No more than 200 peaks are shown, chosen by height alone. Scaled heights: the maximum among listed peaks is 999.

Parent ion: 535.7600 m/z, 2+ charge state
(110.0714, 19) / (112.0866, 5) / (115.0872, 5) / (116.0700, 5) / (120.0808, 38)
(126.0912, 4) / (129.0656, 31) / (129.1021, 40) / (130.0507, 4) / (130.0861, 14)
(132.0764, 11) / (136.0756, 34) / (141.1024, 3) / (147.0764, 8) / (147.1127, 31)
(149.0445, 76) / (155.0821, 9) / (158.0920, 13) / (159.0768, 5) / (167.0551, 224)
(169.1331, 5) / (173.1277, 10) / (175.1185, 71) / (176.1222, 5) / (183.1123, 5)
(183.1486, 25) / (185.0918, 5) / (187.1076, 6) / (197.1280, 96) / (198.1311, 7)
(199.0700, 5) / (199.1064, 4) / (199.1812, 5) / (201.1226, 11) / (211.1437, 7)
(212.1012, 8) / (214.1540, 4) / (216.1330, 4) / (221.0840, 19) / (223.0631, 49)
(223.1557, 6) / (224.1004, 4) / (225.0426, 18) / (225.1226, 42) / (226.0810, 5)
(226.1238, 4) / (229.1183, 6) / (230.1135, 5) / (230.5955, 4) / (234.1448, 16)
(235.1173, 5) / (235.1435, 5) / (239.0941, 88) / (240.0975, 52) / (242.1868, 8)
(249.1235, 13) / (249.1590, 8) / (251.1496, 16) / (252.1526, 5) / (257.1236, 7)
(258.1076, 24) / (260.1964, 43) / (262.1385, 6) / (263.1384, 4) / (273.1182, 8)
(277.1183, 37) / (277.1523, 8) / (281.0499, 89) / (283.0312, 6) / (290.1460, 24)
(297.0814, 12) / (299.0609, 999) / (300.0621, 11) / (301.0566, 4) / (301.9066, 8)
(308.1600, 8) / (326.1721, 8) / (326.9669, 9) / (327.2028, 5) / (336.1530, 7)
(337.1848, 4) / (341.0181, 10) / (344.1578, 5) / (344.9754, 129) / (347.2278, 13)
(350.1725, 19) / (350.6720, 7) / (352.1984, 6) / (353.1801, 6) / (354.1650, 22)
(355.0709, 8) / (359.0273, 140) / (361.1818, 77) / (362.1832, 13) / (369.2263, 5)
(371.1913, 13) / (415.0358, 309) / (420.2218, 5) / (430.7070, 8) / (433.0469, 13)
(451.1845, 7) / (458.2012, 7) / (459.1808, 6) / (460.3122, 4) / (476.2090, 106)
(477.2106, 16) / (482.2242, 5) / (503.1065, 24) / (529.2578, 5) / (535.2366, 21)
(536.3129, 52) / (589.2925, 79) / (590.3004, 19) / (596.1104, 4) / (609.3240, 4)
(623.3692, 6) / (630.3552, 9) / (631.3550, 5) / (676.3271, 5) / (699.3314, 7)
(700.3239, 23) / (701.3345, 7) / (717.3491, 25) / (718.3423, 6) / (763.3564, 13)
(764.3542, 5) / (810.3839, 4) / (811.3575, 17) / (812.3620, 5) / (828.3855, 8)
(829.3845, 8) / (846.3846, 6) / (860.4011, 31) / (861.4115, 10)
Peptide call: [Gln->pyro-Glu]-QIEQLDADR
Match confidence: 99%
Theoretical neutral mass: 1069.5040 Da | Precursor mass error: +1.3 ppm | Explained intensity: 19% | Cleavages seen: 7 of 8 | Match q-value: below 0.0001 | Neutral mass: 1069.505 Da | Residues whose order the peaks leave open: Q1-I2
Identified fragments:
ion	m/z
y4	476.2090
a2	197.1280
y5	589.2925
y3	361.1818
y1	175.1185
b2	225.1226
y6	717.3491
y2	290.1460
y6-NH3	700.3239
b3	354.1650
y6-H2O(2+)	350.1725
y5+i	590.3004
y4+i	477.2106
y3+i	362.1832
b7-H2O	763.3564
y1-NH3	158.0920
y7-H2O	828.3855
y7-H2O+i	829.3845
y2-NH3	273.1182
a3	326.1721
y6-H2O(2+)+i	350.6720
b3-H2O	336.1530
y4-H2O	458.2012
a2+i	198.1311
y4-NH3	459.1808
y7	846.3846
imm. R-NH3	112.0866
y1+i	176.1222
b7-H2O+i	764.3542
b4	482.2242
y3-NH3	344.1578
b2+i	226.1238

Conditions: The digestion used trypsin. Instrument: Q Exactive; fragmentation: HCD.